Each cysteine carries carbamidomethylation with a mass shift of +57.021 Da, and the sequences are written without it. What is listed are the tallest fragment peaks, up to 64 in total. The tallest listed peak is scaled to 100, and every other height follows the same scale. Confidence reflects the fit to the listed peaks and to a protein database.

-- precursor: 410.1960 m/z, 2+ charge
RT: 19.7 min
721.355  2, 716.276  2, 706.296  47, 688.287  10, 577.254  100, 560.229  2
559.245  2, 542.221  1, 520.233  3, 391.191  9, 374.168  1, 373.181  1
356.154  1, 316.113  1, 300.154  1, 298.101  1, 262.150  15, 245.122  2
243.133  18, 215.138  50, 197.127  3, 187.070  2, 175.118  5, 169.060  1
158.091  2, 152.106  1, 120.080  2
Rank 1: IEEGESR (fair); or IEGEESR (speculative)
These differ by one swap of neighbours.
Peak annotations, assuming the first: 158.091 = y1-NH3+ | 169.060 = int. EG-H2O | 175.118 = y1+ | 187.070 = int. EG | 215.138 = a2+ | 243.133 = b2+ | 245.122 = y2-NH3+ | 262.150 = y2+ | 298.101 = int. EEG-H2O | 316.113 = int. EEG | 373.181 = y3-H2O+ | 374.168 = y3-NH3+ | 391.191 = y3+ | 559.245 = y5-H2O+ | 560.229 = y5-NH3+ | 577.254 = y5+ | 688.287 = y6-H2O+ | 706.296 = y6+

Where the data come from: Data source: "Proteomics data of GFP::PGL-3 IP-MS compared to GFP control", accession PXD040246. The specimen is from Caenorhabditis elegans. Sample details: material: embryos; treatment: heat stress (26 °C); extract: GFP-Trap immunoprecipitation. The protease here was trypsin. Fragment spectra were generated by HCD and measured on Orbitrap Exploris 480.